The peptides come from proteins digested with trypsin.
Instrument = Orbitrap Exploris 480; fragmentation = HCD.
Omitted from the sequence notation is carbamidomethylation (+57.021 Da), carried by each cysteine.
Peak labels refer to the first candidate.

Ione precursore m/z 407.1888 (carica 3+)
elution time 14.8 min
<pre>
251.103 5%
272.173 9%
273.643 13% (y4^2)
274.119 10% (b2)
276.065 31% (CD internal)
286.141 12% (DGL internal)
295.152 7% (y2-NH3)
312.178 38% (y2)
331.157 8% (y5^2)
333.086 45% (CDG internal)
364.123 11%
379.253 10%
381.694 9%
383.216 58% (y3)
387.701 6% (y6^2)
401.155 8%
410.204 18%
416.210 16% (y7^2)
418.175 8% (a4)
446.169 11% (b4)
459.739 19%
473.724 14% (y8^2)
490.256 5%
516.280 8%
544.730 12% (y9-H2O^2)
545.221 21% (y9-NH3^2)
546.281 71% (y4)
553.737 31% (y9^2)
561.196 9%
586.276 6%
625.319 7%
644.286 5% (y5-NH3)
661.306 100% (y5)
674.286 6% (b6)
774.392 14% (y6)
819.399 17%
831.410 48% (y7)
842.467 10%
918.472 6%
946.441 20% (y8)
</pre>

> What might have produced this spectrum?
ICDGLDYAHR
Match confidence: 0.90
Competing matches: LCDGLDYAHR (prob. 0.05)

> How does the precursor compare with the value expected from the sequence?
We calculate m/z 407.1890, so the error is -0.5 ppm.

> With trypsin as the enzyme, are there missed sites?
Zero.

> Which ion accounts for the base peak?
m/z 661.306 = y5; the last 5 residues (DYAHR), charge 1+.

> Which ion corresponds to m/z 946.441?
m/z 946.441 is labelled y8, which refers to the last 8 residues (DGLDYAHR), charge 1+.